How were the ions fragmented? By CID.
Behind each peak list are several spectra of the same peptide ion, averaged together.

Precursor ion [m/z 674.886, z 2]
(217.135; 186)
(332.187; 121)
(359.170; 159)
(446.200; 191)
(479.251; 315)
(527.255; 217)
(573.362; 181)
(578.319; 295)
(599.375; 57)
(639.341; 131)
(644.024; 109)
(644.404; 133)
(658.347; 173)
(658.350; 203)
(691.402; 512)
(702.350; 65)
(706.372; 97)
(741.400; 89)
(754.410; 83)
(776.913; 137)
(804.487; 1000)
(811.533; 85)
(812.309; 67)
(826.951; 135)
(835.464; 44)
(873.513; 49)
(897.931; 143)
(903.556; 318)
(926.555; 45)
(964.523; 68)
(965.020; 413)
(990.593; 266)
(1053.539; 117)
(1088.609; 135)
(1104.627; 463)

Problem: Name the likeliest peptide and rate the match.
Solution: MLNSVLLVFANK - 99%

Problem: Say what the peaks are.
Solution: a2 = 217.135, y3 = 332.187, b3 = 359.170, b4 = 446.200, y4 = 479.251, b5-18 = 527.255, y5 = 578.319, b6 = 658.350, y6 = 691.402, b7-17 = 754.410, y7 = 804.487, y8 = 903.556, y9 = 990.593, b10 = 1088.609, y10 = 1104.627

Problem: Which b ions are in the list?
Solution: b3, b4, b6 and b10.

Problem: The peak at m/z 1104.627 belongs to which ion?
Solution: m/z 1104.627 represents y10, namely the last 10 residues (NSVLLVFANK), charge 1+.